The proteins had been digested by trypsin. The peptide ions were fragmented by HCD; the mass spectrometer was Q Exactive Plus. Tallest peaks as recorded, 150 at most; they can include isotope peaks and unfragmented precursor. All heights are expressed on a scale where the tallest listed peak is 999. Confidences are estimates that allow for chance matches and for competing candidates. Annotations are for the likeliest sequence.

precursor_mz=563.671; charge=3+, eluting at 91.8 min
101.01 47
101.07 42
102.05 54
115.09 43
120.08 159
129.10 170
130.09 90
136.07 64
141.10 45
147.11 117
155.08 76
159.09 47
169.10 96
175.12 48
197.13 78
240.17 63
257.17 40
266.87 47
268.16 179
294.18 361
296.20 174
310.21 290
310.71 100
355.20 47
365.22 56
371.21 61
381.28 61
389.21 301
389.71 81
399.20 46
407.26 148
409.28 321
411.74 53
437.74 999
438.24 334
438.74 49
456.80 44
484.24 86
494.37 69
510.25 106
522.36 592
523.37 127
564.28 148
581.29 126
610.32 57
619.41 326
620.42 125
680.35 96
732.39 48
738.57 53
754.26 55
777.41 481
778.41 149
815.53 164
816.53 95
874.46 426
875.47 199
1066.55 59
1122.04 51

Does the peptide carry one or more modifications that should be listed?
No reportable modification.

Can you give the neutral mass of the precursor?
1687.991 Da = 3 × (m/z − 1.00728).

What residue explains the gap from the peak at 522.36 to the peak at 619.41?
gap=97.05; residue=proline (P); residue mass=97.05

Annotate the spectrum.
y1 = 147.11 | y2 = 294.18 | y4 = 510.25 | y6 = 680.35 | y7 = 777.41 | y7²⁺ = 389.21 | y8 = 874.46 | y8²⁺ = 437.74 | b3 = 310.21 | b4 = 409.28 | b5 = 522.36 | b6 = 619.41 | b8 = 815.53 | y1-H2O = 129.10 | y1-NH3 = 130.09 | a4 = 381.28 | a5 = 494.37 | PA-CO internal = 141.10 | PA internal = 169.10 | PV internal = 197.13 | PAV internal = 268.16 | PVV internal = 296.20 | PAVS internal = 355.20 | VPPA internal = 365.22 | VLPP internal = 407.26 | PAVSE internal = 484.24 | PPAVSE internal = 581.29 | immonium E = 102.05 | immonium F = 120.08 | y7²⁺ iso1 = 389.71 | y8²⁺ iso1 = 438.24 | y8²⁺ iso2 = 438.74 | b5 iso1 = 523.37 | b6 iso1 = 620.42 | y7 iso1 = 778.41 | b8 iso1 = 816.53 | y8 iso1 = 875.47

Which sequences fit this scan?
#1 LPVVLPPVPPAVSEFK (very strong)